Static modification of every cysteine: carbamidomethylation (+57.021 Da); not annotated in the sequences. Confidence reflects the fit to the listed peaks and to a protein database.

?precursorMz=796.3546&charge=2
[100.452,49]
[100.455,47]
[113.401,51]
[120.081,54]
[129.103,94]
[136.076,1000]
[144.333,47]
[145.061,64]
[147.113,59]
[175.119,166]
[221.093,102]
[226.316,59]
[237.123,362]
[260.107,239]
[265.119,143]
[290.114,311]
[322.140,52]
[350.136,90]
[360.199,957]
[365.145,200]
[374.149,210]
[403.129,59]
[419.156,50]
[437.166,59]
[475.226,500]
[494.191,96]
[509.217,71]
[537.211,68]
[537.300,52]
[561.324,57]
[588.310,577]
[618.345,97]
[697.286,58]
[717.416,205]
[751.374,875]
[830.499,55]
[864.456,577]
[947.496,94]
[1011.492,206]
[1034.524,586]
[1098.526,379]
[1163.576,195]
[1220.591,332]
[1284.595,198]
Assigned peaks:
mz,ion
175.119,y1
360.199,y3
475.226,y4
588.310,y5
751.374,y6
864.456,y7
1011.492,y8
1098.526,y9
1284.595,y11
145.061,b1
365.145,b3
494.191,b4
947.496,y8-CH4SO
1034.524,y9-CH4SO
1163.576,y10-CH4SO
1220.591,y11-CH4SO
290.114,b2-H2O
221.093,internal YG
350.136,internal YGE
437.166,internal YGES
136.076,immonium Y
Likeliest peptide: [Carbamyl]-TYGESM[Oxidation]LYLDGQR
Est. probability: 90%
Lower-ranked matches: none in contention
Chemical formula: C67H102N18O25S | Bond coverage: 11 of 12 | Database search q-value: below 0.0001 | Residues the ladder does not order: G11-Q12

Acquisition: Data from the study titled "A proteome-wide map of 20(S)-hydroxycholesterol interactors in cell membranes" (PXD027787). Sample source (organism): Mus musculus. Sample details: strain: NIH3T3; material: cell lysate; extract: biotinylated 20(S)-hydroxycholesterol probe pulldown. The proteins had been digested by trypsin. Peptide fragmentation: HCD.